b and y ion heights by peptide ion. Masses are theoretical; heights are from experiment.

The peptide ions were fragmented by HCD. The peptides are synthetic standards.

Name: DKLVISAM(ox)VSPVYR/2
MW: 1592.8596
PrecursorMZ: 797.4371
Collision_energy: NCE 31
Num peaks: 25
175.119 12 y1
244.129 37 b2
338.182 3 y2
357.213 48 b3
437.251 2 y3
456.282 57 b4
513.258 2 y9++
534.303 19 y4
569.366 26 b5
569.800 3 y10++
579.315 2 b11++
621.336 26 y5
656.398 7 b6
720.404 17 y6
727.435 6 b7
867.439 19 y7
874.470 21 b8
938.476 25 y8
973.539 4 b9
1025.508 100 y9
1060.571 4 b10
1138.593 92 y10
1237.661 43 y11
1350.745 20 y12
1419.755 2 b13

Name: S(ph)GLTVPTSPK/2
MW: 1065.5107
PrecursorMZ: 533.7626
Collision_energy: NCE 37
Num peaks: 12
147.113 11 y1
225.027 4 b2
244.166 42 y2
265.153 2 y5++
331.198 24 y3
338.111 14 b3
432.245 4 y4
439.159 3 b4
529.298 100 y5
628.366 19 y6
729.414 52 y7
899.520 2 y9

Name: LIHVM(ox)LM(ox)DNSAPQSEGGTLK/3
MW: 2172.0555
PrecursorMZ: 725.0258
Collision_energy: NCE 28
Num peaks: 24
147.113 7 y1
364.234 5 b3
435.732 2 b7++
458.740 70 y9++
475.287 7 y5
493.246 2 b8++
494.259 3 y10++
550.267 11 b9++
593.783 22 b10++
594.796 7 y12++
604.330 2 y6
610.338 5 b5
629.302 2 b11++
691.362 21 y7
723.422 7 b6
819.421 7 y8
870.458 7 b7
916.473 100 y9
985.485 5 b8
987.511 9 y10
1074.543 5 y11
1099.527 5 b9
1186.559 2 b10
1257.597 10 b11

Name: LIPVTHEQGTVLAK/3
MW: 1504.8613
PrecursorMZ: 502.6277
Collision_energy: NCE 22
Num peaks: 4
227.175 10 b2
542.293 3 y10++
591.828 1 y11++
640.354 100 y12++

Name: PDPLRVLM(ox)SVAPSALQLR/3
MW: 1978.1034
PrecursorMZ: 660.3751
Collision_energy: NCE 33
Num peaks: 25
175.119 9 y1
213.087 28 b2
288.203 4 y2
392.737 33 y7++
416.262 3 y3
428.256 3 y8++
469.760 11 b8++
513.276 23 b9++
529.346 4 y4
579.325 2 b5
600.383 9 y5
678.393 3 b6
687.415 22 y6
784.468 100 y7
791.477 4 b7
835.493 2 y15++
855.505 48 y8
884.019 50 y16++
938.513 5 b8
941.533 9 y17++
954.573 3 y9
1025.545 7 b9
1041.605 6 y10
1124.613 5 b10
1195.650 7 b11

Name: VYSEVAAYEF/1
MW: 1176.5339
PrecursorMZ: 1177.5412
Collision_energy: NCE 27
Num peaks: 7
263.139 24 b2
350.171 19 b3
479.214 100 b4
578.282 38 b5
649.319 81 b6
720.356 70 b7
883.420 34 b8

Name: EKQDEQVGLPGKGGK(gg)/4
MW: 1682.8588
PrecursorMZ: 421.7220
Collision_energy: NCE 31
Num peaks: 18
219.794 2 y6+++
261.156 6 y1
318.177 5 y2
329.188 100 y6++
375.199 5 y3
379.669 4 b6++
385.730 3 y7++
386.203 2 b3
414.240 1 y8++
501.230 4 b4
503.294 13 y4
560.315 14 y5
630.273 6 b5
657.368 57 y6
758.332 8 b6
770.452 2 y7
827.473 2 y8
914.421 3 b8

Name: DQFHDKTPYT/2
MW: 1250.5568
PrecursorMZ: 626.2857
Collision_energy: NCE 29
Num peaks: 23
120.066 16 y1
244.093 98 b2
283.129 18 y2
362.679 1 y6++
380.182 97 y3
391.161 13 b3
431.209 34 y7++
436.698 11 b7++
481.229 15 y4
485.225 52 b8++
504.743 44 y8++
528.220 23 b4
566.757 100 b9++
568.772 13 y9++
609.324 9 y5
643.247 29 b5
724.351 24 y6
771.342 30 b6
861.410 34 y7
872.390 55 b7
969.442 2 b8
1008.479 14 y8
1132.506 7 b9